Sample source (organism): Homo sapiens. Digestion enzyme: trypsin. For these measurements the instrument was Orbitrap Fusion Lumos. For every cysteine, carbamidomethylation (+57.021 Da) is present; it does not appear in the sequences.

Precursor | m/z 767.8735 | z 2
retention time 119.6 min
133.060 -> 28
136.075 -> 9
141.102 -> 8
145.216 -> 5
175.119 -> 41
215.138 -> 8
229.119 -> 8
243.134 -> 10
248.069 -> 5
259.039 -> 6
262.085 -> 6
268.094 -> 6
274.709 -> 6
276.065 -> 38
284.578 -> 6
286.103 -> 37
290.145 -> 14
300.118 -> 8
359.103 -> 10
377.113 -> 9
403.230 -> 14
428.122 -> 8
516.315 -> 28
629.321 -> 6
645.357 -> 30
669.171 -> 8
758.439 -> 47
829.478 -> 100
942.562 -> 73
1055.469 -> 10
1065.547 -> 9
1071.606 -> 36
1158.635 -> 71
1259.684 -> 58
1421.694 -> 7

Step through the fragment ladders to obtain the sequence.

Charge 2+ and m/z 767.8735 put the neutral mass of the precursor at 1533.732 Da.

The y-ion series, read from the C-terminus, with a start of 19.018 (water plus a proton):
y1 175.119: +156.101 = R
y2 290.145: +115.026 = D
y3 403.230: +113.085 = L/I
y4 516.315: +113.085 = L/I
y5 645.357: +129.042 = E
y6 758.439: +113.082 = L/I
y7 829.478: +71.039 = A
y8 942.562: +113.084 = L/I
y9 1071.606: +129.044 = E
y10 1158.635: +87.029 = S
y11 1259.684: +101.049 = T
The whole peptide (MH+) lies 275.06 above the last y ion, matching a mass that would fit C(+57.02) + D

b ladder from the N-terminus, baseline proton = 1.007:
b2 276.065: +275.058 = a mass that would fit C(+57.02) + D
b3 377.113: +101.048 = T

Combined: <gap 275.058>TSELALELLDR. These steps give only the mass of each gap. Leu and Ile weigh the same, so both are written L.

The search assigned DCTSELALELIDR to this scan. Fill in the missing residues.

275.058 = DC(cam) (calculated 275.058)
Its calculated mass is 1533.734 Da, and the precursor gives 1533.732.

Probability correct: 0.99
Interpreted peaks:
- y1, 175.119
- y2, 290.145
- y3, 403.230
- y4, 516.315
- y5, 645.357
- y6, 758.439
- y7, 829.478
- y8, 942.562
- y9, 1071.606
- y10, 1158.635
- y11, 1259.684
- b2, 276.065
- b3, 377.113
- b3-H2O, 359.103
- a2, 248.069
- internal EL-CO, 215.138
- internal ID, 229.119
- internal EL, 243.134
- internal CT, 262.085